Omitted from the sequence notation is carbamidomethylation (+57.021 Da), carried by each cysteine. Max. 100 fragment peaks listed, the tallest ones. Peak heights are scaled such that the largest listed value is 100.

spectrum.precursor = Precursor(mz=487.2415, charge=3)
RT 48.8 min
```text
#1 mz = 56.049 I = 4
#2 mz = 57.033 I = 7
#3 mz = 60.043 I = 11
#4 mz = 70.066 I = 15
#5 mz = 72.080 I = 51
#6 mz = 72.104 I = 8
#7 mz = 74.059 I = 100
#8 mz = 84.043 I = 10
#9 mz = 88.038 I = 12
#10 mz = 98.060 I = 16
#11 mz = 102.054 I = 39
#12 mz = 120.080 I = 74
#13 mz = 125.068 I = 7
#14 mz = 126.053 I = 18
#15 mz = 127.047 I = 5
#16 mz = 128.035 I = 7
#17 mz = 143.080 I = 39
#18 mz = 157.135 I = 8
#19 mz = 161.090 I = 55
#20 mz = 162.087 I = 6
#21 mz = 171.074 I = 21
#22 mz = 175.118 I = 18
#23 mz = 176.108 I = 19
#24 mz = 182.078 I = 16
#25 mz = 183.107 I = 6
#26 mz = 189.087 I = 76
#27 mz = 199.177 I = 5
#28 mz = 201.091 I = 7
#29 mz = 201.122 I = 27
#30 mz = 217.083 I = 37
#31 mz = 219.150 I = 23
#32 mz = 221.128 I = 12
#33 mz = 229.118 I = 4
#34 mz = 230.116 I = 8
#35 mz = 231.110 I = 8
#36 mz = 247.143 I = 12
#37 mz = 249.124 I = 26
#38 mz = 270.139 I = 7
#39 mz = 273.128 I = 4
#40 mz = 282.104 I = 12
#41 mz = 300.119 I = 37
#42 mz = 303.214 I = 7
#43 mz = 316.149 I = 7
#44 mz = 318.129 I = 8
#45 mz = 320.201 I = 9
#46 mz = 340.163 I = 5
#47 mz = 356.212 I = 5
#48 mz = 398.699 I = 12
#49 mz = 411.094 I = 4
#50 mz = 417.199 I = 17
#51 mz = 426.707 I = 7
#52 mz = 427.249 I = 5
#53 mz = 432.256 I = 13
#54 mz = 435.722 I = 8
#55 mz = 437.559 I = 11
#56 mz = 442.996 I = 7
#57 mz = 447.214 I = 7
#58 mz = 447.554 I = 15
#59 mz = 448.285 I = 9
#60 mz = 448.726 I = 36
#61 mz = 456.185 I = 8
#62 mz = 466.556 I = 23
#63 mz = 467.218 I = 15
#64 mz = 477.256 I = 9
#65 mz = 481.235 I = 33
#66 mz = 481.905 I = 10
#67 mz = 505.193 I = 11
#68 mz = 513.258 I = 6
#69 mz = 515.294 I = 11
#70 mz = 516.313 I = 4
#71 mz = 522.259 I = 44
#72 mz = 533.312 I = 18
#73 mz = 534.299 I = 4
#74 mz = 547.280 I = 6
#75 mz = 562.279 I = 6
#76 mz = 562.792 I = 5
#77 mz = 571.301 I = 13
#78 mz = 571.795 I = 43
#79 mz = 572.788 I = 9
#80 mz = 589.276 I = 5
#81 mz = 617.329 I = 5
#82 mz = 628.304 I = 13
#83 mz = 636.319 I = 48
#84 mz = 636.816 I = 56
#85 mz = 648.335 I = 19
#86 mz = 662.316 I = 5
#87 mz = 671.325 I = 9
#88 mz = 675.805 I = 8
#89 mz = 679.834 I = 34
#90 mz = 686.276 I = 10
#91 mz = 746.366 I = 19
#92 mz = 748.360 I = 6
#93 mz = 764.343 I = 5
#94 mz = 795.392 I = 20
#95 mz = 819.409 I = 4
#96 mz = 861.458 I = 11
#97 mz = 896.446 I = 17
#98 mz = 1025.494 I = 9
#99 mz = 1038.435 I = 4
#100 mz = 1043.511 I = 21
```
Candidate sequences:
* TSEVFTFDTQ[Deamidated]KR (confidence 99%)
Mass error: +2.5 ppm
Explained intensity: 66%
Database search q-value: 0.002
Taxon: Haloferax mediterranei
Residues whose order the peaks leave open: none
Fragment assignments:
- y1, 175.118
- y2, 303.214
- y3, 432.256
- y4, 533.312
- y5, 648.335
- y6, 795.392
- y7, 896.446
- y7++, 448.726
- y8, 1043.511
- y8++, 522.259
- y9++, 571.795
- y10++, 636.319
- y11++, 679.834
- b2, 189.087
- b3, 318.129
- b4, 417.199
- y4-H2O, 515.294
- y8-H2O, 1025.494
- y8-H2O++, 513.258
- y9-H2O++, 562.792
- y11-NH3++, 671.325
- b2-H2O, 171.074
- b3-H2O, 300.119
- a1, 74.059
- a2, 161.090
- precursor-H2O+++, 481.235
- internal-EV-CO, 201.122
- internal-SE, 217.083
- internal-VF-CO, 219.150
- internal-FT-CO, 221.128
- internal-EV, 229.118
- internal-VF, 247.143
- internal-FT, 249.124
- internal-SEV, 316.149
- immonium V, 72.080
- immonium D, 88.038
- immonium E, 102.054
- immonium F, 120.080
- y10++ isotope, 636.816

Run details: The sample analysed here came from Haloferax mediterranei ATCC 33500. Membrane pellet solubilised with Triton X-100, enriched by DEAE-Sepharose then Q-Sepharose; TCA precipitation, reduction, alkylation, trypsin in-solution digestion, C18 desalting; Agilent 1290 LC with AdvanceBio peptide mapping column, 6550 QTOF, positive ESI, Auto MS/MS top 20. Conditions of this sample: strain: R-4 (ATCC 33500); material: membrane fraction (detergent micelles); genotype: wild type; treatment: anaerobic with 50 mM nitrate (denitrifying); time: 6 days anaerobic incubation; medium: 20% salt water with 0.5% yeast extract; extract: Triton X-100 solubilised membrane proteins; method: reversed-phase peptide LC, positive ESI QTOF, Auto MS/MS. The protein sample was treated with trypsin for digestion. Tandem mass spectra were obtained by CID.